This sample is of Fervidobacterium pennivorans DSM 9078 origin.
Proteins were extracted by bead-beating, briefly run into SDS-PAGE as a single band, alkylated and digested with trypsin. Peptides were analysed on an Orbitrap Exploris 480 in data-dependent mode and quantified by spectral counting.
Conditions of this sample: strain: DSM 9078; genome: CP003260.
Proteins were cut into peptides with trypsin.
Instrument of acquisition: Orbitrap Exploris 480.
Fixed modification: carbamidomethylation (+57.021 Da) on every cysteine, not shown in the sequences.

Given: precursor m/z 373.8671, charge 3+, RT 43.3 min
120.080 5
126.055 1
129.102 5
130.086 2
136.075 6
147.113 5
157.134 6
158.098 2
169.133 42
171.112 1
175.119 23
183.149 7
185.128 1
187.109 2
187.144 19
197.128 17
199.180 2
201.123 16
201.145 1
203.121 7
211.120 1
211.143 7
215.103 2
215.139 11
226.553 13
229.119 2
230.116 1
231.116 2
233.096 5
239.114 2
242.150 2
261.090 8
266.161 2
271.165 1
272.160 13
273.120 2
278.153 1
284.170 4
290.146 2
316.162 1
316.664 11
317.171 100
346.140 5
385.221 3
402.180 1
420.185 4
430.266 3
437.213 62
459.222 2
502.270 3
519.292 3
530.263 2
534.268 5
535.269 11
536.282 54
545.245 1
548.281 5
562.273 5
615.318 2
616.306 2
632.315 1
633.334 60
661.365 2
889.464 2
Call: MVDLIYTHK, 90%
PTMs: none | Formula: C51H82N12O14S | Calculated monoisotopic mass: 1118.5794 Da | Error: +0.0 ppm | Matched intensity: 9% | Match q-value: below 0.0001 | Protein match: Carbohydrate ABC transporter substrate-binding protein, CUT1 family (Ferpe_0504, H9UAU9) | Protein positions: 225-233 | Organism: Fervidobacterium pennivorans | Measured neutral mass: 1118.579 Da | Order not shown by the fragments: M1-V2
What each peak is: 129.10 [y1-18]; 130.09 [y1-17]; 136.08 [imm(Y)]; 147.11 [y1]; 203.12 [a2]; 231.12 [b2]; 266.16 [y2-18]; 284.17 [y2]; 346.14 [b3]; 385.22 [y3]; 459.22 [b4]; 530.26 [y4-18]; 548.28 [y4]; 661.37 [y5]; 889.46 [y7]